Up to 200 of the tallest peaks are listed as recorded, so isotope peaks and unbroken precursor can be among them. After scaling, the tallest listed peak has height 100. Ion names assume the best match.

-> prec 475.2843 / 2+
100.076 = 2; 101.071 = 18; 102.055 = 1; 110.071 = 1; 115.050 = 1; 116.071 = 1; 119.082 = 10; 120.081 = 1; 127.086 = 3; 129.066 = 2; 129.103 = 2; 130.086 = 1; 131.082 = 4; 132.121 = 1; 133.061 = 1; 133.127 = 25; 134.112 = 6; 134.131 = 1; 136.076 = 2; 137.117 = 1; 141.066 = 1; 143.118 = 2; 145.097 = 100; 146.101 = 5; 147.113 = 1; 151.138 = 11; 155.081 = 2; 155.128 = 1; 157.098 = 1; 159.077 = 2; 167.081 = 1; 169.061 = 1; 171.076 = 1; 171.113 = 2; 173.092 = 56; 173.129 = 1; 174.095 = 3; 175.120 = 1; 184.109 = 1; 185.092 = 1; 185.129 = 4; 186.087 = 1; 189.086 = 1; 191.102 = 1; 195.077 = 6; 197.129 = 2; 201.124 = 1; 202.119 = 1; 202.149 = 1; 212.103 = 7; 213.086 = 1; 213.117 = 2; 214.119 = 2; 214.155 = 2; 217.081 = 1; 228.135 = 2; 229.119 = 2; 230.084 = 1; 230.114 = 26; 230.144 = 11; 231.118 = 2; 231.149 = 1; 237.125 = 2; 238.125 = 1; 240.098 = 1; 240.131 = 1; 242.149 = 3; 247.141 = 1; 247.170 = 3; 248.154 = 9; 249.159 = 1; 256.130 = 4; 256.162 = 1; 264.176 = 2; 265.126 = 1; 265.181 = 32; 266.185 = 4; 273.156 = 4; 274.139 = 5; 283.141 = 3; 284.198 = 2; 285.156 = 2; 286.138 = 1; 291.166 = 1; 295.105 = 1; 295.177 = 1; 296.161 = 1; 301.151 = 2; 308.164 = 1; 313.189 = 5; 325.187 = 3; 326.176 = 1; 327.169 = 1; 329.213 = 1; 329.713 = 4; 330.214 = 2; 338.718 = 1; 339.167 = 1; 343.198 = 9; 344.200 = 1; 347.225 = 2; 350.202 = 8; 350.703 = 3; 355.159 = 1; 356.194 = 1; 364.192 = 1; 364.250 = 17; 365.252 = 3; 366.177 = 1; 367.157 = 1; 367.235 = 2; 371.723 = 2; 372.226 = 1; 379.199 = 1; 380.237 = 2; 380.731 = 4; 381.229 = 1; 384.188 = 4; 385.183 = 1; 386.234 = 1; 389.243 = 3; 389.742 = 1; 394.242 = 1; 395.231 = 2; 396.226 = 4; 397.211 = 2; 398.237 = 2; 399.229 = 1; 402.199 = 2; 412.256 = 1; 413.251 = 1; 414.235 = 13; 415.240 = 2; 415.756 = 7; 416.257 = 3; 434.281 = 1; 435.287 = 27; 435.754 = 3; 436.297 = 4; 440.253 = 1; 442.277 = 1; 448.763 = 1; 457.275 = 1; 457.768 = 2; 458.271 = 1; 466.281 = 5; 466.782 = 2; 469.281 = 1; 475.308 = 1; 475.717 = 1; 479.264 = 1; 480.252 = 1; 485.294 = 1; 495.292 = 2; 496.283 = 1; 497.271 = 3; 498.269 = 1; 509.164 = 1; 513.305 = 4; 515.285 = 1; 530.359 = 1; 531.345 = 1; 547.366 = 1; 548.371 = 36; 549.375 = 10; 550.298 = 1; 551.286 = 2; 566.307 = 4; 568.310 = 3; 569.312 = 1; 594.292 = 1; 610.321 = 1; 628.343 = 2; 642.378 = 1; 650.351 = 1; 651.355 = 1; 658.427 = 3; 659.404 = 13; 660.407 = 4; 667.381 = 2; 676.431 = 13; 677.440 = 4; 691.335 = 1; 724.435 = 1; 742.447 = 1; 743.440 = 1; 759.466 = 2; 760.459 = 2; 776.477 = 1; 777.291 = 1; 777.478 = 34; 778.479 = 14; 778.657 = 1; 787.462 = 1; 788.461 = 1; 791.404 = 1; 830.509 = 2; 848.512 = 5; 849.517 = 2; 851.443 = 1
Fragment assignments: 151.138 is y1 +K(+4) | 265.181 is y2 +N | 364.250 is y3 +V | 435.287 is y4 +A | 548.371 is y5 +L | 676.431 is y6 +Q | 338.718 is y6(2+) | 777.478 is y7 +T | 389.243 is y7(2+) | 848.512 is y8 +A | 173.092 is b2 +TA | 274.139 is b3 +T | 402.199 is b4 +Q | 515.285 is b5 +L | 133.127 is y1-18 | 134.112 is y1-17 | 247.170 is y2-18 | 248.154 is y2-17 | 347.225 is y3-17 | 531.345 is y5-17 | 659.404 is y6-17 | 759.466 is y7-18 | 380.237 is y7-18(2+) | 380.731 is y7-17(2+) | 830.509 is y8-18 | 415.756 is y8-18(2+) | 155.081 is b2-18 | 256.130 is b3-18 | 384.188 is b4-18 | 497.271 is b5-18 | 568.310 is b6-18 | 667.381 is b7-18 | 145.097 is a2 | 466.281 is parent-18(2+) | 143.118 is AV-28 internal | 171.113 is AV internal | 185.129 is LA internal | 202.119 is TQ-28 internal | 212.103 is TQ-18 internal | 214.119 is VN internal | 214.155 is QL-28 internal | 230.114 is TQ internal | 242.149 is QL internal | 283.141 is ATQ-18 internal | 284.198 is LAV internal | 285.156 is AVN internal | 301.151 is ATQ internal | 313.189 is QLA internal | 325.187 is TQL-18 internal | 343.198 is TQL internal | 412.256 is QLAV internal | 414.235 is ATQL internal | 101.071 is Imm-Q | 134.131 is y1-18 iso1 | 146.101 is a2 iso1 | 174.095 is b2 iso1 | 231.118 is TQ internal iso1 | 249.159 is y2-17 iso1 | 266.185 is y2 iso1 | 344.200 is TQL internal iso1 | 365.252 is y3 iso1 | 381.229 is y7-17(2+) iso1 | 389.742 is y7(2+) iso1 | 415.240 is ATQL internal iso1 | 416.257 is y8-18(2+) iso1 | 466.782 is parent-18(2+) iso1 | 549.375 is y5 iso1 | 569.312 is b6-18 iso1 | 660.407 is y6-17 iso1 | 677.440 is y6 iso1 | 778.479 is y7 iso1 | 849.517 is y8 iso1
Top candidate: TATQLAVNK(+4) 0.99
Molecular formula: C40H68[2H]4N12O14
Calculated monoisotopic mass: 948.5542 Da
Bond coverage: 8 of 8
Source protein: T-complex protein 1 subunit eta (CCT7, Q99832)
Position in protein: 127-135
Organism: Homo sapiens
Observed mass: 948.554 Da

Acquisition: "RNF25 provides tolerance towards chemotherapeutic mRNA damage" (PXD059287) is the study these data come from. Sample from Homo sapiens. The sample: strain: HAP1; material: cells; dose: 5 µM; time: 4 hours; extract: diGly (ubiquitin remnant) peptide enrichment. Peptides were generated by digestion with trypsin. Which instrument and fragmentation? Q Exactive Plus and HCD.